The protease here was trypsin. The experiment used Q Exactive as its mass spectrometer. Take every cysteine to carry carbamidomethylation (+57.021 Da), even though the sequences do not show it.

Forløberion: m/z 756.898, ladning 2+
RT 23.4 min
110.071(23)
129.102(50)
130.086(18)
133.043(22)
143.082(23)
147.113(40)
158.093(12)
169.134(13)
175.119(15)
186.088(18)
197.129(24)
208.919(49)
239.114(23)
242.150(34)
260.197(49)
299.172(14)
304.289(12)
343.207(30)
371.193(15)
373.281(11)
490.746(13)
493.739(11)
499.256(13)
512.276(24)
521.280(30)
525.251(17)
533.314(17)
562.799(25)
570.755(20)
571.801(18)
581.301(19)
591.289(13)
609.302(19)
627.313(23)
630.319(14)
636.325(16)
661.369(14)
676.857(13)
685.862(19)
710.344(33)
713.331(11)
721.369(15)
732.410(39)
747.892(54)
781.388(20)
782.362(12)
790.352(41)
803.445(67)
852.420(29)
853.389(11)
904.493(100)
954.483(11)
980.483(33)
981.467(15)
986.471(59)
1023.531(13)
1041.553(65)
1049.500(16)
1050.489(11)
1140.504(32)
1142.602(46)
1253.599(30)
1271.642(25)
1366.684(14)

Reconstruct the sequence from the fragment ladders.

The precursor ion (m/z 756.898, charge 2+) has a neutral mass of 1511.781 Da.

y ions: C-terminus first, starting mass water plus a proton (19.018):
y1 147.113: +128.095 = K
y2 260.197: +113.084 = L/I
y3 373.281: +113.084 = L/I
y4 533.314: +160.033 = C(+57.02)
y5 661.369: +128.055 = Q
y6 732.410: +71.041 = A
y7 803.445: +71.035 = A
y8 904.493: +101.048 = T
y9 1041.553: +137.060 = H
y10 1142.602: +101.049 = T
y11 1271.642: +129.040 = E
Subtract the last y ion from the whole peptide (MH+): 241.15 = a gap that could be L/I + Q

b series, read from the N-terminus, starting from a proton (1.007):
b2 143.082: +142.075 = perhaps A + A
b3 242.150: +99.068 = V
b4 371.193: +129.043 = E
b6 609.302: +238.109 = a gap that could be H + T
b7 710.344: +101.042 = T
b8 781.388: +71.044 = A
b9 852.420: +71.032 = A
b10 980.483: +128.063 = Q
b11 1140.504: +160.021 = C(+57.02)
b12 1253.599: +113.095 = L/I
b13 1366.684: +113.085 = L/I
Remaining mass between the last b ion and MH+ - H2O: 128.09 = K

Partial sequence: (142.075 Da)VETHTAAQCLLK. L stands for leucine or isoleucine, which have the same mass.

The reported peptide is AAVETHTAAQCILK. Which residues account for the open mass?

142.075 Da is AA, whose residues add up to 142.074.
Total: 1511.777 Da calculated, 1511.781 Da from the precursor.

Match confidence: very strong
Identified fragments:
y1: 147.113
y2: 260.197
y3: 373.281
y4: 533.314
y5: 661.369
y6: 732.410
y7: 803.445
y8: 904.493
y9: 1041.553
y9++: 521.280
y10: 1142.602
y10++: 571.801
y11: 1271.642
y11++: 636.325
y12++: 685.862
y13++: 721.369
b2: 143.082
b3: 242.150
b4: 371.193
b6: 609.302
b7: 710.344
b8: 781.388
b9: 852.420
b10: 980.483
b10++: 490.746
b11: 1140.504
b11++: 570.755
b12: 1253.599
b13: 1366.684
y1-H2O: 129.102
y1-NH3: 130.086
y9-H2O: 1023.531
y9-H2O++: 512.276
y10-H2O++: 562.799
y12-H2O++: 676.857
b6-H2O: 591.289
a6: 581.301
prec-H2O++: 747.892
internal TH: 239.114
imm(H): 110.071
imm(C(cam)): 133.043